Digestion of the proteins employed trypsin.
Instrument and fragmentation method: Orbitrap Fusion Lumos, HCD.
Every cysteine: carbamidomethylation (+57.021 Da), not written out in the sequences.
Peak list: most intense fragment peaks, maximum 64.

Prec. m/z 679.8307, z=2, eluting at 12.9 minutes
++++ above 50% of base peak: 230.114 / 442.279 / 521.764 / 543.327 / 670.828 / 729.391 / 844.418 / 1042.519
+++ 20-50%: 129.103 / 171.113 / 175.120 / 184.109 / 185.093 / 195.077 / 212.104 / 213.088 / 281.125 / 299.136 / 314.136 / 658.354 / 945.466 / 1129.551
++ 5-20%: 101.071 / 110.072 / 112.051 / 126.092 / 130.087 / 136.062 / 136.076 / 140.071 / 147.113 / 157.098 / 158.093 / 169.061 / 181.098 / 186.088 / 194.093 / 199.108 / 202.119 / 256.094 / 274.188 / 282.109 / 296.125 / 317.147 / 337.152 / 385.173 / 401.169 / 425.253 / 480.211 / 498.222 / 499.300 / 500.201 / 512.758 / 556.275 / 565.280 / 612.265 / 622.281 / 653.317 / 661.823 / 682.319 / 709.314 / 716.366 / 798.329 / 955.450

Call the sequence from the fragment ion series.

The precursor ion at m/z 679.8307 carries charge 2+, so its neutral mass is 1357.647 Da.

Series: y; read from: C-terminus; start: water plus a proton (19.018):
y1 175.120: +156.102 = R
y2 274.188: +99.068 = V
y4 442.279: +168.091 = maybe A + P; order not shown
y5 543.327: +101.048 = T
y6 658.354: +115.027 = D
y7 729.391: +71.037 = A
y8 844.418: +115.027 = D
y9 945.466: +101.048 = T
y10 1042.519: +97.053 = P
y11 1129.551: +87.032 = S
Going from the last y ion to the whole peptide (MH+): 229.10 = maybe Q + T; order not shown

b ions read from the N-terminal end; the starting point is a proton (1.007):
b2 230.114: +229.107 = maybe Q + T; order not shown
b3 317.147: +87.033 = S

These steps get as far as [229.107]SPTDADT[168.091]VR, leaving the gaps open.

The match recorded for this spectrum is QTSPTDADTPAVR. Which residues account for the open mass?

229.107 Da is QT, whose residues add up to 229.106.
168.091 Da is PA, whose residues add up to 168.090.
Its calculated mass is 1357.647 Da, and the precursor gives 1357.647.

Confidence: high
Interpreted peaks:
101.071: a1+
157.098: internal SP-CO
158.093: y1-NH3+
171.113: internal AV
175.120: y1+
181.098: internal PT-H2O
185.093: internal SP
199.108: internal PT
202.119: a2+
212.104: b2-H2O+
213.088: b2-NH3+
230.114: b2+
274.188: y2+
296.125: internal PTD-H2O
299.136: b3-H2O+
314.136: internal PTD
317.147: b3+
385.173: internal PTDA
401.169: internal SPTD
425.253: y4-NH3+
442.279: y4+
498.222: b5-NH3+
500.201: internal PTDAD
512.758: y10-H2O++
521.764: y10++
543.327: y5+
556.275: y11-H2O++
565.280: y11++
612.265: b6-H2O+
658.354: y6+
670.828: p-H2O++
729.391: y7+
798.329: b8-H2O+
844.418: y8+
945.466: y9+
1042.519: y10+
1129.551: y11+